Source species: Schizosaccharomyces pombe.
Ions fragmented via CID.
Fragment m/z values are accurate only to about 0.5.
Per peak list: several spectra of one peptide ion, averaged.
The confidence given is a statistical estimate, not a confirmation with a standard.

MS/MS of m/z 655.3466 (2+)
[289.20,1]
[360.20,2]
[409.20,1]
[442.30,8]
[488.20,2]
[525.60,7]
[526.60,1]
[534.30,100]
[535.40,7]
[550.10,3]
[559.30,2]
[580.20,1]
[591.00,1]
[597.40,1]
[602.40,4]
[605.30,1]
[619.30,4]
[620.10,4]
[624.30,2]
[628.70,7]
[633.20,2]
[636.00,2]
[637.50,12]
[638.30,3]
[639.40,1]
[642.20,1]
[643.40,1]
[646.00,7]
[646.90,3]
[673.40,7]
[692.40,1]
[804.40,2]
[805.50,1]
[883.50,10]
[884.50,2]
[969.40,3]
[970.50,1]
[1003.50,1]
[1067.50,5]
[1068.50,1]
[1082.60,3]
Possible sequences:
1. EIPSPINAQANR	0.99
Bonds covered: 4 of 11; Protein match: Ribosome assembly protein 1 (ria1, O74945); Protein positions: 350-361; Stretches of unproven order: E1-I2, P3-S4, P5-I6, N7-A8, Q9-R12
Peak annotations:
[289.20,1] [n/a]
[360.20,2] [n/a]
[409.20,1] [n/a]
[442.30,8] [y8^2]
[488.20,2] [y4]
[525.60,7] [n/a]
[526.60,1] [n/a]
[534.30,100] [y10^2]
[535.40,7] [n/a]
[550.10,3] [n/a]
[559.30,2] [n/a]
[580.20,1] [n/a]
[591.00,1] [n/a]
[597.40,1] [n/a]
[602.40,4] [n/a]
[605.30,1] [n/a]
[619.30,4] [b6-H2O]
[620.10,4] [n/a]
[624.30,2] [n/a]
[628.70,7] [n/a]
[633.20,2] [n/a]
[636.00,2] [n/a]
[637.50,12] [b6]
[638.30,3] [n/a]
[639.40,1] [n/a]
[642.20,1] [n/a]
[643.40,1] [n/a]
[646.00,7] [n/a]
[646.90,3] [n/a]
[673.40,7] [y6]
[692.40,1] [n/a]
[804.40,2] [b8-H2O]
[805.50,1] [n/a]
[883.50,10] [y8]
[884.50,2] [y8 M+1]
[969.40,3] [n/a]
[970.50,1] [n/a]
[1003.50,1] [n/a]
[1067.50,5] [y10]
[1068.50,1] [y10 M+1]
[1082.60,3] [n/a]